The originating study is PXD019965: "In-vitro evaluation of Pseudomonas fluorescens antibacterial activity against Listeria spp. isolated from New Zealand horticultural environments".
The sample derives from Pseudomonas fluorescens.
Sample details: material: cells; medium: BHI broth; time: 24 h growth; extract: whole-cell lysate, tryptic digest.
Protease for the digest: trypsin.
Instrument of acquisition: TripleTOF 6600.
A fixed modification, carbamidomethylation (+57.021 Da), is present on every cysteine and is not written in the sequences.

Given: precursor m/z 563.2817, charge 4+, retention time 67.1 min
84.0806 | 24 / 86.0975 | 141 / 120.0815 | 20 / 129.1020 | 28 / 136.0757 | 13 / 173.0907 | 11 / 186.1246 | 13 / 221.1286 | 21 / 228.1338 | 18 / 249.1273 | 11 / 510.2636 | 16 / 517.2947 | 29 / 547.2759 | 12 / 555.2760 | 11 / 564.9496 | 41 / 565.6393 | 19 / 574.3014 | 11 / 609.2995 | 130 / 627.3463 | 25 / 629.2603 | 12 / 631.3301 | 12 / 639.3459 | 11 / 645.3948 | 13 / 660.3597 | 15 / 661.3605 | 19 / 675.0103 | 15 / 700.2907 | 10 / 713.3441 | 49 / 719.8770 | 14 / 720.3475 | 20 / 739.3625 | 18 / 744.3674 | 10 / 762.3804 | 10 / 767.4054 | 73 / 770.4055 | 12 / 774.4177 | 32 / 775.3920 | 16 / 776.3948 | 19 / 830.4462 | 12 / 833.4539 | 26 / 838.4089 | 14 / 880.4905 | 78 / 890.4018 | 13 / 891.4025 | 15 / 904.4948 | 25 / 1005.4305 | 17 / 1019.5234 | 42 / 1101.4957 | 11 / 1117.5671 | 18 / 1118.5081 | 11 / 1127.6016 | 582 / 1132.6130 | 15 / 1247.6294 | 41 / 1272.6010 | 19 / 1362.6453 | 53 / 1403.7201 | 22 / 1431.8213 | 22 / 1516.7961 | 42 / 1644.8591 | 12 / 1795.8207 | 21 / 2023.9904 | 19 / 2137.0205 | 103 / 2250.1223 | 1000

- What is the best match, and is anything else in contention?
  1. INVKGDFNDDIDAGMKAGIEK - almost certain, 99%

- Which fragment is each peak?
  2250.1223: parent
86.0975: immonium L/I
2137.0205: y20
1362.6453: y13
1019.5234: y10
1247.6294: y12
774.4177: b7
517.2947: y5
129.1020: y1-18
833.4539: y8
627.3463: b6
904.4948: y9
84.0806: immonium K-17
1795.8207: y17
120.0815: immonium F
228.1338: b2
510.2636: y10^2
675.0103: y19^3
1132.6130: y11
645.3948: y6
1101.4957: b10-17
1118.5081: b10

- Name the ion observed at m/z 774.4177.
  At m/z 774.4177: b7, corresponding to the first 7 residues (INVKGDF), charge 1+.

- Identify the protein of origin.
  ATP synthase subunit alpha (atpA, C3K1E8), residues 487 to 507.

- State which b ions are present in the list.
  b2, b6, b7 and b10.

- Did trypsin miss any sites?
  2, C-terminal to K4 and K16.